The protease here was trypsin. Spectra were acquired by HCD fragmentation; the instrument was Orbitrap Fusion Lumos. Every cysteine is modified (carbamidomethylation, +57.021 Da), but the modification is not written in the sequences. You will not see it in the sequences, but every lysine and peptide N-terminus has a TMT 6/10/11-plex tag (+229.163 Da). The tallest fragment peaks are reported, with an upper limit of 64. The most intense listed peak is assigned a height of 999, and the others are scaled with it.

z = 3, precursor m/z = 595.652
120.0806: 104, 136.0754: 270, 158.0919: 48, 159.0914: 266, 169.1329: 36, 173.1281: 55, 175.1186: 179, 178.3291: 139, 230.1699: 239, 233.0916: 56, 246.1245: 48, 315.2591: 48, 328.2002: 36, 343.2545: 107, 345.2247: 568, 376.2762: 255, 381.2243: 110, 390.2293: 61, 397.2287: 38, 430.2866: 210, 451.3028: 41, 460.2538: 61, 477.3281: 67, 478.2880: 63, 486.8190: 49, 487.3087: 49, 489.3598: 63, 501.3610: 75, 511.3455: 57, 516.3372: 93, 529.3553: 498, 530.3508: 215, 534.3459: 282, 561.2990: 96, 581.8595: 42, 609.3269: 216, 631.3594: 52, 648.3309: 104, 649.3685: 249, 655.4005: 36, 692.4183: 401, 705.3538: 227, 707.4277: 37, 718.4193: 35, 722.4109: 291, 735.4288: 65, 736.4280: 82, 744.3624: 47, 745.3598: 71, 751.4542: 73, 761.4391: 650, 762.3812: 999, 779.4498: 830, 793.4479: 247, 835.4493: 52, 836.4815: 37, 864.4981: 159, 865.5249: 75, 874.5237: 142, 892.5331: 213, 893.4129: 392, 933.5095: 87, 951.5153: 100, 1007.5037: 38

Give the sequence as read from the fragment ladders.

Neutral precursor mass: 1783.934 Da, from m/z 595.652 at charge 3+.

y series read C-terminus first; origin at water plus a proton (19.018):
y1 175.1186: +156.1008 = R
y3 345.2247: +170.1061 = possibly A + V, or G + L/I
y4 460.2538: +115.0291 = D
y5 561.2990: +101.0452 = T
y6 648.3309: +87.0319 = S
y7 705.3538: +57.0229 = G
y8 762.3812: +57.0274 = G
y9 893.4129: +131.0317 = M
From the last y ion to the intact peptide (MH+): 891.53 = a gap that this step does not resolve

The b ladder begins at 1.007 (a proton) and is read from the N-terminus:
b1 343.2545: +342.2472 = L/I with the terminal +229.16
b2 430.2866: +87.0321 = S
b3 529.3553: +99.0687 = V
b4 692.4183: +163.0630 = Y
b5 779.4498: +87.0315 = S
b6 892.5331: +113.0833 = L/I

Partial sequence: LSVYSLMGGSTD[gap 170.1061]R. L stands for leucine or isoleucine, which have the same mass.

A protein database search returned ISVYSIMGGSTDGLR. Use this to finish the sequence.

170.1061 Da is GL, whose residues add up to 170.106.
Whole peptide: calculated 1783.934 Da, measured 1783.934.

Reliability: high
Peak labels:
762.3812 y8
779.4498 b5
761.4391 b5-H2O
345.2247 y3
529.3553 b3
692.4183 b4
893.4129 y9
136.0754 Imm-Y
230.1699 whole tag
705.3538 y7
892.5331 b6
430.2866 b2
175.1186 y1
874.5237 b6-H2O
343.2545 b1
648.3309 y6
561.2990 y5
501.3610 a3
751.4542 a5
460.2538 y4
511.3455 b3-H2O
158.0919 y1-NH3
315.2591 a1
744.3624 y8-H2O
328.2002 y3-NH3